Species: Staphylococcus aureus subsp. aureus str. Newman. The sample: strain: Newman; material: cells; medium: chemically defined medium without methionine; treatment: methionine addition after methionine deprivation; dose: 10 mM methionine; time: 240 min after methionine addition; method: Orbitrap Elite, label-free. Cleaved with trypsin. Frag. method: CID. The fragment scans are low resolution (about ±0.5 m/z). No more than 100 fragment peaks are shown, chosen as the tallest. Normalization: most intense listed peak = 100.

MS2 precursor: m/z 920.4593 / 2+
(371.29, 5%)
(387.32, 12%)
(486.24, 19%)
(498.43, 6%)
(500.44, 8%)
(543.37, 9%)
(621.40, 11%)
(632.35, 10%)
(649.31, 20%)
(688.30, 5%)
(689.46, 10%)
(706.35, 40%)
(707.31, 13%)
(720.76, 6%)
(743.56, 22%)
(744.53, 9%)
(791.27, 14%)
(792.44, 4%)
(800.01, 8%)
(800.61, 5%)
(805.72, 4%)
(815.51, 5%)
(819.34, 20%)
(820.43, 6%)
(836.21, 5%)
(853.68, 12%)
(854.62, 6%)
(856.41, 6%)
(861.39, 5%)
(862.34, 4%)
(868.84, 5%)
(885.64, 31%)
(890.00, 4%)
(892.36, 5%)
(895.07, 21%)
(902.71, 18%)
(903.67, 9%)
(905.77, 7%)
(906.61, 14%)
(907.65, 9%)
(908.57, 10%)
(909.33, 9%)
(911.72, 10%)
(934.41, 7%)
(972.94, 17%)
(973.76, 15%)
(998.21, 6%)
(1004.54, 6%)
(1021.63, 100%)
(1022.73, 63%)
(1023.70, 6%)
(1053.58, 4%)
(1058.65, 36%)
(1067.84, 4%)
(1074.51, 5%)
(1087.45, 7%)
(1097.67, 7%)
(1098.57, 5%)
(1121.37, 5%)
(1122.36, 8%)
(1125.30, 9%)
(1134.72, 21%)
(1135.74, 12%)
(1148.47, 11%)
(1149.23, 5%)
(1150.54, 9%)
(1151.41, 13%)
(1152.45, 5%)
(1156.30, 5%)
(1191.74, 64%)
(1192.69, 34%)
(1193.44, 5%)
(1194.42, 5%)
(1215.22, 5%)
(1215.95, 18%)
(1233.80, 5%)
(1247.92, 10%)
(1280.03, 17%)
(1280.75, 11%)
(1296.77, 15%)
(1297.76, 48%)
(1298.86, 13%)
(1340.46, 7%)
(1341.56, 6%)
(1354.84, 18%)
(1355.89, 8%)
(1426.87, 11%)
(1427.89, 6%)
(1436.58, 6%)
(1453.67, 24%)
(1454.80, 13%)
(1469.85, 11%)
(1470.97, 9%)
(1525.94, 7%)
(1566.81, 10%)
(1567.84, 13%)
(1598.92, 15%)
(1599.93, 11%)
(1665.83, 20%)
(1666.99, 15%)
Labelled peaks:
* 387.32 = y3
* 500.44 = y4
* 743.56 = y6
* 906.61 = y7
* 1021.63 = y8
* 1134.72 = y9
* 1191.74 = y10
* 1354.84 = y11
* 1469.85 = y12
* 1598.92 = y13
* 800.01 = y13^2+
* 856.41 = y14^2+
* 371.29 = b3
* 486.24 = b4
* 649.31 = b5
* 706.35 = b6
* 819.34 = b7
* 934.41 = b8
* 1097.67 = b9
* 1453.67 = b12
* 1566.81 = b13
* 1665.83 = b14
* 1004.54 = y8-NH3
* 632.35 = b5-NH3
* 688.30 = b6-H2O
* 621.40 = a5
* 911.72 = precursor-H2O^2+
* 707.31 = b6 iso1
* 744.53 = y6 iso1
* 820.43 = b7 iso1
* 907.65 = y7 iso1
* 1022.73 = y8 iso1
* 1098.57 = b9 iso1
* 1135.74 = y9 iso1
* 1192.69 = y10 iso1
* 1355.89 = y11 iso1
* 1454.80 = b12 iso1
* 1470.97 = y12 iso1
* 1599.93 = y13 iso1
* 1666.99 = b14 iso1
Matches: {"[Carbamidomethyl]-ALEDYGIDYDQIIVR": 0.85, "something else": 0.15}
Calculated mass: 1838.9050 Da
Intensity explained: 55%
Cleavages seen: 13 of 14
Species: Staphylococcus aureus